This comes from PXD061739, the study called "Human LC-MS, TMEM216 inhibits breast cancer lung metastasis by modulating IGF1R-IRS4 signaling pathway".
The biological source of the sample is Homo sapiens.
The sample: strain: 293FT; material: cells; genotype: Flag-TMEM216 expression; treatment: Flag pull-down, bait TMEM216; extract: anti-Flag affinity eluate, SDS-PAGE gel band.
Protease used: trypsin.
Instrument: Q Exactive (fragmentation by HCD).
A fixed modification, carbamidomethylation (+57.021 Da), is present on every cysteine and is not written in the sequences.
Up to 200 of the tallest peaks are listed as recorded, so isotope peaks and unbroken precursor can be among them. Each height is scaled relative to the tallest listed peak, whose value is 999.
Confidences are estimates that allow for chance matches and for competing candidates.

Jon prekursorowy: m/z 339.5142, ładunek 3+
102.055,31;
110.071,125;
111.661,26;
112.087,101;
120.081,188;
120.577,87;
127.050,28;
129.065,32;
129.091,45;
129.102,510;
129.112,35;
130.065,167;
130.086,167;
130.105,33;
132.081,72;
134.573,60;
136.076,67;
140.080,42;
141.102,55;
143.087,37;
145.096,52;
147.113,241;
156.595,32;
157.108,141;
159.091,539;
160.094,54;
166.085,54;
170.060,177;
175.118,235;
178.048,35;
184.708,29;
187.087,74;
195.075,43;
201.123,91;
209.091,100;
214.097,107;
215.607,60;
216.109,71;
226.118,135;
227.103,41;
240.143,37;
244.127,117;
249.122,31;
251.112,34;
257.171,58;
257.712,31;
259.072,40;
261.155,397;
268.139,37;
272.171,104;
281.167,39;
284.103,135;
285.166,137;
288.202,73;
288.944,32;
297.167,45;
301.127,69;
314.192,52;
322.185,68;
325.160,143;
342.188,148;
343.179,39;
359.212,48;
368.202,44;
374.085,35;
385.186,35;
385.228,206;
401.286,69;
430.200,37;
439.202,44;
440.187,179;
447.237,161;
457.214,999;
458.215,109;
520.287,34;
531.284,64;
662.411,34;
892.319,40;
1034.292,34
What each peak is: 147.113 (y1 +K) | 261.155 (y2 +N) | 447.237 (y3 +W) | 285.166 (b2 +RQ) | 143.087 (b2++) | 342.188 (b3 +G) | 457.214 (b4 +D) | 129.102 (y1-H2O) | 130.086 (y1-NH3) | 244.127 (y2-NH3) | 215.607 (y3-NH3++) | 268.139 (b2-NH3) | 134.573 (b2-NH3++) | 325.160 (b3-NH3) | 439.202 (b4-H2O) | 440.187 (b4-NH3) | 129.112 (a1) | 257.171 (a2) | 314.192 (a3) | 301.127 (internal-WN) | 112.087 (imm R-NH3) | 159.091 (imm W) | 160.094 (imm W isotope) | 458.215 (b4 isotope)
Rank 1: RQGDIWNK
Est. probability: 0.99
Precursor mass error: +0.8 ppm | Backbone bonds with an ion: 6 of 7 | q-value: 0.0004